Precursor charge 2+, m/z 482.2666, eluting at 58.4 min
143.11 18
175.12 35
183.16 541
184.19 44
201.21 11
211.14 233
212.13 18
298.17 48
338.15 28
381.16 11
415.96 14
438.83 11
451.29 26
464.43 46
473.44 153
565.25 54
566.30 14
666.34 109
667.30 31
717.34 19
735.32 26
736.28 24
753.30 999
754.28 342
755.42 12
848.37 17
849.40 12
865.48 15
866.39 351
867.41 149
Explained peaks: y1 175.12; y2 338.15; y3 451.29; y4 565.25; y5 666.34; y6 753.30; y7 866.39; b2 211.14; b3 298.17; y6-18 735.32; b4-18 381.16; a2 183.16; p-18^2 473.44; y4 13C 566.30; y5 13C 667.30; y6 13C 754.28; y7 13C 867.41
Possible sequences:
* PLSTNLYR (possible)
* PISTNLYR (possible)
I/L variants: identical fragment masses.
Observed mass: 962.519 Da

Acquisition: Protease for the digest: trypsin. Peptide fragmentation: HCD. The fragment scans are low resolution (about ±0.5 m/z).